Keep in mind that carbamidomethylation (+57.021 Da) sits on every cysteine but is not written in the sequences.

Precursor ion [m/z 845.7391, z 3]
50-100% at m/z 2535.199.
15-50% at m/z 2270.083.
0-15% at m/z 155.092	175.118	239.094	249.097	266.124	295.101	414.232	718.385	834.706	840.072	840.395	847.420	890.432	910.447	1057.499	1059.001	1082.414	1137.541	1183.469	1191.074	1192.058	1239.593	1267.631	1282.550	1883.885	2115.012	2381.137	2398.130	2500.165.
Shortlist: no confident match

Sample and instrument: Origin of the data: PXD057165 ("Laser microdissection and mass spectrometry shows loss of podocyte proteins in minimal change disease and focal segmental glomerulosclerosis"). Material from Homo sapiens was analysed. Observational proteomic study comparing podocyte proteins in laser-microdissected glomeruli from kidney biopsies of adults with minimal change disease and primary focal segmental glomerulosclerosis against membranous nephropathy (proteinuric control) and time-zero kidney transplant biopsies (nonproteinuric control). Each case was processed and analysed separately by label-free LC-MS/MS. Experimental condition: material: kidney glomeruli (laser-microdissected, FFPE biopsy); clinical group: primary focal segmental glomerulosclerosis. Peptides were generated by digestion with trypsin. Note that the instrument was Q Exactive.